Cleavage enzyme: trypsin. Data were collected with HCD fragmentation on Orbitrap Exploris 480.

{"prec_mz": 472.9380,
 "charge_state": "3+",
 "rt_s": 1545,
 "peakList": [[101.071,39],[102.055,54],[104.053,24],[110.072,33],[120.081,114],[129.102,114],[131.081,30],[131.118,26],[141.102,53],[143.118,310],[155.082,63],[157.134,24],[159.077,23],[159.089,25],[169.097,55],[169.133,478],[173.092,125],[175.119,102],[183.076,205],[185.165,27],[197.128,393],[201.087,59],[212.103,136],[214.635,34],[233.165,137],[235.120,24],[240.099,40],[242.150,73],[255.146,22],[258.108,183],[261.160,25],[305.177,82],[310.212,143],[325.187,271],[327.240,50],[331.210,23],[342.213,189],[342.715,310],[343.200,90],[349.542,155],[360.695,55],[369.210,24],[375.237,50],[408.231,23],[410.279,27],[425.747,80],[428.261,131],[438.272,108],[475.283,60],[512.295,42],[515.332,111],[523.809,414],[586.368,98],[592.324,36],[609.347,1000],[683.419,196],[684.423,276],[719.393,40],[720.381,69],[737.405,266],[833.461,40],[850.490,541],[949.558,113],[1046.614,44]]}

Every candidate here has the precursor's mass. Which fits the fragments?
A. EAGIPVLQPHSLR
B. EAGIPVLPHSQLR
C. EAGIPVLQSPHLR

The answer is A, EAGIPVLQPHSLR.

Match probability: 99%
Matched peaks: y1 = 175.119; y3 = 375.237; y4 = 512.295; y5 = 609.347; y5 2+ = 305.177; y6 = 737.405; y6 2+ = 369.210; y7 = 850.490; y7 2+ = 425.747; y8 = 949.558; y8 2+ = 475.283; y9 = 1046.614; y9 2+ = 523.809; b2 = 201.087; b3 = 258.108; y5-NH3 = 592.324; y6-H2O = 719.393; y6-NH3 = 720.381; y6-NH3 2+ = 360.695; y7-NH3 = 833.461; b2-H2O = 183.076; b3-H2O = 240.099; a1 = 102.055; a2 = 173.092; internal PV-CO = 169.133; internal PV = 197.128; internal PH = 235.120; internal LQ = 242.150; internal IPV = 310.212; internal PVLQ = 438.272; imm(Q) = 101.071; imm(H) = 110.072